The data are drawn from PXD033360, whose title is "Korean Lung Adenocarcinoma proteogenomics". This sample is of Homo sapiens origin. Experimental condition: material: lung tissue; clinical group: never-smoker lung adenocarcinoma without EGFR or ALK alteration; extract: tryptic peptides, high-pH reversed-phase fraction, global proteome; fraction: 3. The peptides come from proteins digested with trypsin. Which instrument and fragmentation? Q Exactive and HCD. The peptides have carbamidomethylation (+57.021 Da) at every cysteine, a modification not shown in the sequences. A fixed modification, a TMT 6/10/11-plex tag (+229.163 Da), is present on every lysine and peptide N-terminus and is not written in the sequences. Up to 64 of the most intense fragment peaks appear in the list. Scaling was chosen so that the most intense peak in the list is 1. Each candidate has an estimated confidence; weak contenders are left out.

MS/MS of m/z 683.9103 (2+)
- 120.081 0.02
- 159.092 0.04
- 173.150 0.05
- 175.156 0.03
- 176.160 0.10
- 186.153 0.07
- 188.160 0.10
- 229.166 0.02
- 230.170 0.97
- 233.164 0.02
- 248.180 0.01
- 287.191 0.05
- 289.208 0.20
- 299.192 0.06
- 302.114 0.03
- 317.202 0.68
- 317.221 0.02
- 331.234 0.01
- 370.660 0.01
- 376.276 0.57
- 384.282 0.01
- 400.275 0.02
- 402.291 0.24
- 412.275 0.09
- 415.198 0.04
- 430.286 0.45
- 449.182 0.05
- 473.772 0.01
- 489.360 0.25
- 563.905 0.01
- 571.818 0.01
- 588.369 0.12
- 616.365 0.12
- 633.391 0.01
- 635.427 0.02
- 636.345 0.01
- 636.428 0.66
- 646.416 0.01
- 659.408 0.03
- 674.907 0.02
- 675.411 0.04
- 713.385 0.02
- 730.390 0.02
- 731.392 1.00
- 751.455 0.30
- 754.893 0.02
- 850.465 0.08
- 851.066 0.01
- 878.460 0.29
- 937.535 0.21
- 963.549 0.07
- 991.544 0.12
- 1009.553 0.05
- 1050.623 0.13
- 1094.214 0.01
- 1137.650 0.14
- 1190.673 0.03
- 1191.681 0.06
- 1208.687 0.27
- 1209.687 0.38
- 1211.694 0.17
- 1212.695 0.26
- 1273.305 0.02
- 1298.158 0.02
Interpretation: SLWDFLK (prob. 99%)
Explained intensity: 76%; Cleavages seen: 6 of 6; Order not shown by the fragments: none
What each peak is:
376.276 → y1 +K
489.360 → y2 +L
636.428 → y3 +F
751.455 → y4 +D
937.535 → y5 +W
1050.623 → y6 +L
317.202 → b1 +S
430.286 → b2 +L
616.365 → b3 +W
731.392 → b4 +D
878.460 → b5 +F
991.544 → b6 +L
412.275 → b2-H2O
713.385 → b4-H2O
289.208 → a1
402.291 → a2
588.369 → a3
850.465 → a5
963.549 → a6
674.907 → precursor-H2O++
302.114 → int. WD
415.198 → int. LWD
449.182 → int. WDF
120.081 → imm F
159.092 → imm W
230.170 → intact tag
675.411 → precursor-H2O++ iso1